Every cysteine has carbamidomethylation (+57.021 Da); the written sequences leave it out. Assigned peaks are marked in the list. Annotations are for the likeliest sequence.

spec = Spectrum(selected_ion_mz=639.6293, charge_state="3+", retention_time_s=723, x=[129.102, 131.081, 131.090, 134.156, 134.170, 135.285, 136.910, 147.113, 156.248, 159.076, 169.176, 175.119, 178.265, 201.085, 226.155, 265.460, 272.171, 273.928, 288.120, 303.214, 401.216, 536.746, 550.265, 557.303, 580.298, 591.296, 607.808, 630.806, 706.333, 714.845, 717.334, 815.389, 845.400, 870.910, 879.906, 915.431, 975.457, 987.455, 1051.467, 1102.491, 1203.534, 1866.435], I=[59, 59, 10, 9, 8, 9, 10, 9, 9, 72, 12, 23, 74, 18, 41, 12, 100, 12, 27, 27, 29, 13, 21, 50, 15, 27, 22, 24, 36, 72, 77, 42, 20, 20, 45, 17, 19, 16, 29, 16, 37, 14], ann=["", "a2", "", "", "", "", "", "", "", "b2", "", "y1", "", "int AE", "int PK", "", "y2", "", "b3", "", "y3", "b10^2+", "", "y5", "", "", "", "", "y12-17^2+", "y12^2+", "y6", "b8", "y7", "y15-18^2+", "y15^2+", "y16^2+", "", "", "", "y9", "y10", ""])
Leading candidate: SAESNPKTQEQCGVEPR
Probability correct: 0.99
Molecular formula: C76H125N25O31S; Monoisotopic mass: 1915.8694 Da; Intensity explained: 65%; Protein: Protein phosphatase 1 regulatory subunit 1A (Ppp1r1a, Q9ERT9); Residues: 136-152; Taxon: Mus musculus; Neutral mass: 1915.866 Da

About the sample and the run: The material is from Mus musculus. Recorded for this sample: material: kidney; time: adult; extract: 80S ribosome (monosome) proteins. Digest: trypsin. Acquisition: HCD on Orbitrap Fusion Lumos.